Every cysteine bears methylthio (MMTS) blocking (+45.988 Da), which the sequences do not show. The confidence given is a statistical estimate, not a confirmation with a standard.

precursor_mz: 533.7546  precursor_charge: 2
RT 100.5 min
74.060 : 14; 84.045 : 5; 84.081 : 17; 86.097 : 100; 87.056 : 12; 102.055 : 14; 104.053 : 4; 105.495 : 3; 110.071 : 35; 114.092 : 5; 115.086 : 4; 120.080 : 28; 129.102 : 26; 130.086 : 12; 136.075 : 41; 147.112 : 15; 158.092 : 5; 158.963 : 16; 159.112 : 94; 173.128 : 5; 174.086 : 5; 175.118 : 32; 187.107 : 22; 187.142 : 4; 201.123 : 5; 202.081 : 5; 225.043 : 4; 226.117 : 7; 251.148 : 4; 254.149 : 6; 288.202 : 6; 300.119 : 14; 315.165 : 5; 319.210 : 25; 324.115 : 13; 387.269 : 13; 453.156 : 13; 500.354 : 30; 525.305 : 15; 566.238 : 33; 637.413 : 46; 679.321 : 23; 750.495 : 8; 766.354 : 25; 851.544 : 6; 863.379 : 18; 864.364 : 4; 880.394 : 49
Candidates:
1. SVNSLIECR, probability 99%
Mods: only the fixed ones
Bonds covered: 7 of 8
Protein: Replication factor C subunit 5 (RFC5, P38251)
Residues: 275-283
Taxon: Saccharomyces cerevisiae
Precursor neutral mass: 1065.495 Da
What each peak is: 84.05 is Imm-E-H2O | 86.10 is Imm-L/I | 87.06 is Imm-N | 102.06 is Imm-E | 158.09 is y1-NH3+ | 159.11 is a2+ | 173.13 is internal SL-CO | 174.09 is internal NS-CO | 175.12 is y1+ | 187.11 is b2+ | 201.12 is internal SL | 202.08 is internal NS | 315.17 is internal NSL | 324.12 is y2+ | 453.16 is y3+ | 566.24 is y4+ | 679.32 is y5+ | 766.35 is y6+ | 863.38 is y7-NH3+ | 880.39 is y7+

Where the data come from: Biological source: Saccharomyces cerevisiae. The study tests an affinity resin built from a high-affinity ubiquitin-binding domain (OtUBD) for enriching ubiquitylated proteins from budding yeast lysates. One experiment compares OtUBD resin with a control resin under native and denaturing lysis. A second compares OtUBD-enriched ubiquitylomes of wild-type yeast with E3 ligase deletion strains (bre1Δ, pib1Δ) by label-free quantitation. Protease for the digest: trypsin. Tandem mass spectra were obtained on Q Exactive.